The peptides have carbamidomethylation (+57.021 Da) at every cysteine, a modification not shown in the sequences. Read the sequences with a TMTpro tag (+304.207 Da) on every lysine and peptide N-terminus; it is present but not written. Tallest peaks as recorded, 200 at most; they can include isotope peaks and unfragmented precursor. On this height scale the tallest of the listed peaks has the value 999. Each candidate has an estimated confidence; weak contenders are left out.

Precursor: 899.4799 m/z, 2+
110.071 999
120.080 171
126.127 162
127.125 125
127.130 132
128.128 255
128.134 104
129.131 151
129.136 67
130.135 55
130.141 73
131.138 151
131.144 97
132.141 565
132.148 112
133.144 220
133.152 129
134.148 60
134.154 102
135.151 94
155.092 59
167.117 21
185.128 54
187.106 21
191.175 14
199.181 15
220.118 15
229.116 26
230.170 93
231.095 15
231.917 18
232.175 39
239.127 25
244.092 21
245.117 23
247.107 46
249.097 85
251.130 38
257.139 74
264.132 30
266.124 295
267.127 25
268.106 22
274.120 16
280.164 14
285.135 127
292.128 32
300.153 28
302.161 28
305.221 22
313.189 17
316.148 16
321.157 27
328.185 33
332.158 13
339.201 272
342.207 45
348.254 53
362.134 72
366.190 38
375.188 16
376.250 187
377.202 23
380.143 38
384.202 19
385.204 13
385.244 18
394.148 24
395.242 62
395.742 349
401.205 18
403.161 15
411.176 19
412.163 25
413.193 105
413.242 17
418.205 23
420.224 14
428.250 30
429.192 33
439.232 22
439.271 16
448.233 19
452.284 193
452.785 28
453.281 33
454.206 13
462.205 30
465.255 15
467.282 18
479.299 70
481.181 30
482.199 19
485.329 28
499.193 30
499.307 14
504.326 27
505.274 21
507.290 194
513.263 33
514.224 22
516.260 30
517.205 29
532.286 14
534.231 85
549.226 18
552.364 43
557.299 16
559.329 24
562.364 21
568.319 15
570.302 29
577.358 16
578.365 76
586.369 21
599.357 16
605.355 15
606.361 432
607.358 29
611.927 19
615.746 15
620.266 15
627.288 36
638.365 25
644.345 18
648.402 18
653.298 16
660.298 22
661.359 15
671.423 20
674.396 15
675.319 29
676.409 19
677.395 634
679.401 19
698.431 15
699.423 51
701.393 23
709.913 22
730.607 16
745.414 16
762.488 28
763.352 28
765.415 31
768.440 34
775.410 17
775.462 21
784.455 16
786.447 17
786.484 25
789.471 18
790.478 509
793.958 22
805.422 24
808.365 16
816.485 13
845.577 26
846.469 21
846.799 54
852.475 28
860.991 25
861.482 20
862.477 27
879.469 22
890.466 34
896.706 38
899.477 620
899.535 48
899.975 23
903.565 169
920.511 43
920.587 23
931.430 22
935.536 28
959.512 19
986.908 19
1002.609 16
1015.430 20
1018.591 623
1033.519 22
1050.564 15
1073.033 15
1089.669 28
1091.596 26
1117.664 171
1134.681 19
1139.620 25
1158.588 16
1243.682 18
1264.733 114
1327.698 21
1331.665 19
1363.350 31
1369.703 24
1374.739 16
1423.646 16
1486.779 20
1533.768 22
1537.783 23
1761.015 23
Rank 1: AMVALIDVFHQYS, 0.99
Modified residues: only the fixed ones | Chemical formula: C77[13C]7H129N17[15N]2O22S | Precursor mass error: -0.2 ppm | Intensity explained: 67% | Bond coverage: 11 of 12 | From protein: Protein S100-B (S100B, P04271) | Neutral mass: 1796.945 Da | Order not shown by the fragments: Y12-S13
Fragment ions: 110.071 -> immonium H, 677.395 -> b4, 1018.591 -> b7, 899.477 -> prec++, 132.141 -> reporter, 790.478 -> b5, 606.361 -> b3, 266.124 -> HQ internal, 128.128 -> reporter, 133.144 -> reporter, 507.290 -> b2, 376.250 -> b1, 120.080 -> immonium F, 1117.664 -> b8, 903.565 -> b6, 126.127 -> reporter, 129.131 -> reporter, 131.138 -> reporter, 127.130 -> reporter, 133.152 -> reporter, 285.135 -> FH internal, 127.125 -> reporter, 1264.733 -> b9, 132.148 -> reporter, 413.193 -> FHQ internal, 128.134 -> reporter, 134.154 -> reporter, 131.144 -> reporter, 135.151 -> reporter, 534.231 -> y4, 578.365 -> a3, 257.139 -> FH-CO internal, 130.141 -> reporter, 479.299 -> a2, 129.136 -> reporter, 134.148 -> reporter, 130.135 -> reporter, 185.128 -> AL internal, 348.254 -> a1, 380.143 -> y3-NH3, 890.466 -> prec-H2O++, 328.185 -> IDV internal, 292.128 -> QY internal, 765.415 -> b11++, 264.132 -> QY-CO internal, 517.205 -> y4-NH3, 1089.669 -> a8, 763.352 -> y6-NH3, 762.488 -> a5, 229.116 -> ID internal, 267.127 -> HQ internal 13C, 899.975 -> prec++ 13C, 701.393 -> b10++, 384.202 -> VFH internal, 413.242 -> ALID internal

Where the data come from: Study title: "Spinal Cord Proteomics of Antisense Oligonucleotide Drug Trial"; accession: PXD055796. Species: Homo sapiens. Recorded for this sample: run type: fraction series; material: spinal cord tissue; extract: high-pH reversed-phase peptide fraction; fraction: 28. Digestion enzyme: trypsin. Fragment spectra were generated by HCD and measured on Orbitrap Astral.